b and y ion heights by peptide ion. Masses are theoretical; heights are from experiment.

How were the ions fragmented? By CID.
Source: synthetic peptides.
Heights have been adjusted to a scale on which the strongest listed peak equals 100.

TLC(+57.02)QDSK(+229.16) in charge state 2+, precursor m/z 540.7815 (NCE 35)
215.139	2 b2;
375.170	4 b3;
376.276	8 y1;
433.716	100 y5²⁺;
463.308	15 y2;
490.258	1 y6²⁺;
503.228	4 b4;
578.335	17 y3;
618.255	7 b5;
705.287	2 b6;
706.393	17 y4;
866.424	8 y5

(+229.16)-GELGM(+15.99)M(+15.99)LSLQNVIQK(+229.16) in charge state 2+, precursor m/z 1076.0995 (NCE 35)
376.276	33 y1;
416.234	17 b2;
504.334	33 y2;
586.340	67 b4;
617.418	33 y3;
716.487	50 y4;
733.375	17 b5;
830.530	100 y5;
958.588	33 y6;
1158.704	33 y8;
1271.788	17 y9;
1647.865	17 b13

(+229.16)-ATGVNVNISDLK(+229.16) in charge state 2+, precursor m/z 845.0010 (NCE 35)
301.207	8 b1;
376.276	17 y1;
402.255	9 b2;
459.276	15 b3;
489.360	100 y2;
558.345	19 b4;
604.387	9 y3;
644.377	2 y10²⁺;
672.388	27 b5;
691.419	30 y4;
771.456	24 b6;
804.503	11 y5;
885.499	20 b7;
918.546	28 y6;
998.583	20 b8;
1017.614	11 y7;
1085.615	7 b9;
1131.657	26 y8;
1200.642	81 b10;
1230.725	4 y9;
1287.747	12 y10;
1313.726	11 b11;
1388.795	15 y11

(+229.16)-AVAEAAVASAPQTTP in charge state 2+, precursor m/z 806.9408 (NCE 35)
543.277	67 y5;
614.314	22 y6;
701.346	11 y7;
742.430	33 b6;
772.384	33 y8;
841.498	78 b7;
912.535	67 b8;
999.567	44 b9;
1070.604	100 b10

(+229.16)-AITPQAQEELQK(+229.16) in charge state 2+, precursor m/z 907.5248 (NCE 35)
301.207	16 b1;
376.276	21 y1;
414.291	29 b2;
504.334	10 y2;
515.339	48 b3;
617.418	16 y3;
650.359	8 y9²⁺;
700.883	3 y10²⁺;
740.450	9 b5;
746.461	13 y4;
757.425	3 y11²⁺;
811.488	15 b6;
875.504	55 y5;
939.546	6 b7;
1003.562	10 y6;
1068.589	12 b8;
1074.599	15 y7;
1197.631	17 b9;
1202.658	2 y8;
1299.711	100 y9;
1310.715	8 b10;
1400.758	33 y10;
1438.774	13 b11;
1513.842	15 y11

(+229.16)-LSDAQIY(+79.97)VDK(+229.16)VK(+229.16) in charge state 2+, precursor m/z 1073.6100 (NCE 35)
343.254	3 b1;
376.276	28 y1;
430.286	4 b2;
475.344	6 y2;
545.313	57 b3;
616.350	10 b4;
645.367	3 y6²⁺;
701.909	4 y7²⁺;
744.409	21 b5;
765.938	2 y8²⁺;
801.457	20 y9²⁺;
832.602	100 y3;
836.442	11 b10²⁺;
857.493	20 b6;
858.971	15 y10²⁺;
885.976	15 b11²⁺;
902.487	16 y11²⁺;
947.629	20 y4;
1046.697	21 y5;
1100.523	8 b7;
1199.591	10 b8;
1289.727	14 y6;
1314.618	57 b9;
1402.811	3 y7;
1601.907	36 y9;
1671.876	4 b10;
1716.934	3 y10;
1770.944	19 b11;
1803.966	5 y11

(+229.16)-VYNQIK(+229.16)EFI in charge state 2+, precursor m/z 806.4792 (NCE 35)
329.239	20 b1;
492.302	14 b2;
602.876	53 b6²⁺;
606.345	14 b3;
667.398	100 b7²⁺;
734.403	24 b4;
740.932	78 b8²⁺;
765.471	36 y4;
847.488	15 b5;
878.555	15 y5;
1006.613	12 y6;
1120.656	20 y7;
1283.720	47 y8

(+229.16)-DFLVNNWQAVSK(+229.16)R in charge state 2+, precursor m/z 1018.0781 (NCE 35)
345.197	12 b1;
492.266	18 b2;
532.377	3 y2;
552.330	1 y7²⁺;
605.350	27 b3;
609.351	1 y8²⁺;
619.409	12 y3;
666.373	4 y9²⁺;
704.418	19 b4;
715.907	3 y10²⁺;
718.477	6 y4;
772.449	7 y11²⁺;
789.514	12 y5;
818.461	11 b5;
845.983	100 y12²⁺;
917.573	12 y6;
931.022	9 b12²⁺;
932.504	15 b6;
1103.652	11 y7;
1118.583	8 b7;
1217.695	11 y8;
1246.642	9 b8;
1317.679	7 b9;
1331.738	28 y9;
1416.747	9 b10;
1430.807	14 y10;
1503.779	2 b11;
1543.891	6 y11;
1690.959	8 y12;
1861.037	5 b12